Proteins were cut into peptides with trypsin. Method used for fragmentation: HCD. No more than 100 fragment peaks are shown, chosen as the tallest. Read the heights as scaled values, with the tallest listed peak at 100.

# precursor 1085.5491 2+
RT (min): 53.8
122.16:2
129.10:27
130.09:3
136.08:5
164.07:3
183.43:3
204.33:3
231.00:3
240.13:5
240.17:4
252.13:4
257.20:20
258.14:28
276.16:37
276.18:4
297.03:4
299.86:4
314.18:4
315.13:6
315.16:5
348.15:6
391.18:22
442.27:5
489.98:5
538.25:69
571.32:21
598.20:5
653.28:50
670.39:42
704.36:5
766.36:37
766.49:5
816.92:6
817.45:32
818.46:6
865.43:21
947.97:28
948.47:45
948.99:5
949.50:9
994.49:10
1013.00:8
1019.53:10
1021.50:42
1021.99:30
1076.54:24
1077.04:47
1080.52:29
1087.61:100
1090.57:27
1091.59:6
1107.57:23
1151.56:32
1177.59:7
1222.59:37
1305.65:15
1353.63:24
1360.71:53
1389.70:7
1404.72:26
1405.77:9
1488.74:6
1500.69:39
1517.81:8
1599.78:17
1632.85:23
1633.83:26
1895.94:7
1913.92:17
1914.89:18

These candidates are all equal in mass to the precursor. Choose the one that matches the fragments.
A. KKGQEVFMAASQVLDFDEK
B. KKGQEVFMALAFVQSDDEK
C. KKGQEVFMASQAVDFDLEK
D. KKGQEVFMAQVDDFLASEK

Which one? A, KKGQEVFMAASQVLDFDEK. The b and y ions that match come to 28 for A, 16 for B, 19 for C and 15 for D.

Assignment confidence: high
Annotated peaks:
* 129.10 = y1-H2O
* 130.09 = y1-NH3
* 240.17 = b2-NH3
* 257.20 = b2
* 258.14 = y2-H2O
* 276.16 = y2
* 315.13 = int GQE
* 315.16 = int SQV
* 391.18 = y3
* 442.27 = b4
* 538.25 = y4
* 571.32 = b5
* 653.28 = y5
* 670.39 = b6
* 766.36 = y6
* 816.92 = b15++
* 817.45 = b7
* 865.43 = y7
* 947.97 = b17++
* 948.47 = b17++ isotope
* 1013.00 = y18-NH3++
* 1019.53 = b9
* 1021.50 = y18++
* 1076.54 = p-H2O++
* 1077.04 = p-NH3++
* 1080.52 = y9
* 1090.57 = b10
* 1151.56 = y10
* 1177.59 = b11
* 1222.59 = y11
* 1305.65 = b12
* 1353.63 = y12
* 1404.72 = b13
* 1500.69 = y13
* 1517.81 = b14
* 1599.78 = y14
* 1632.85 = b15
* 1913.92 = y17